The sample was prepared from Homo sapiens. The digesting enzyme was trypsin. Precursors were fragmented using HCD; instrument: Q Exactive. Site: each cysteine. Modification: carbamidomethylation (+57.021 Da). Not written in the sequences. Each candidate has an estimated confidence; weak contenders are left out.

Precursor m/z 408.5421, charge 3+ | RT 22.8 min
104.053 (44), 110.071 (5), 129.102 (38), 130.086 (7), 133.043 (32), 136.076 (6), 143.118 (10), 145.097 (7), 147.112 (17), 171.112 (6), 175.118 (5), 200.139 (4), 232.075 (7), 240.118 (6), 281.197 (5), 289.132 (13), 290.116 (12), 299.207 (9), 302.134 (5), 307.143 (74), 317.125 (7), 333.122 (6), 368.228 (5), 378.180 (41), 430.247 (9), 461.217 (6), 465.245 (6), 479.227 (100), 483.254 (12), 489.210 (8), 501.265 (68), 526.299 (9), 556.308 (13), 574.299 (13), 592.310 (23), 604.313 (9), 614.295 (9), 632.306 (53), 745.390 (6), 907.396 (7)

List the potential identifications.
1) KAVSDMLTACK (0.99)

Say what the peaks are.
y4+ (479.227), y2+ (307.143), b5+ (501.265), b6+ (632.306), imm(M) (104.053), y3+ (378.180), y1-H2O+ (129.102), imm(C(cam)) (133.043), y5+ (592.310), y1+ (147.112), y2-H2O+ (289.132), y5-H2O+ (574.299), y2-NH3+ (290.116), b5-H2O+ (483.254), internal AV-CO (143.118), a6+ (604.313), b6-H2O+ (614.295), b3+ (299.207), y1-NH3+ (130.086), y8-H2O+ (907.396), internal AC (232.075), internal AV (171.112), y4++ (240.118), internal TAC (333.122), y4-H2O+ (461.217), b7+ (745.390), internal VSD (302.134), b3-H2O+ (281.197), b4-H2O+ (368.228), b2+ (200.139)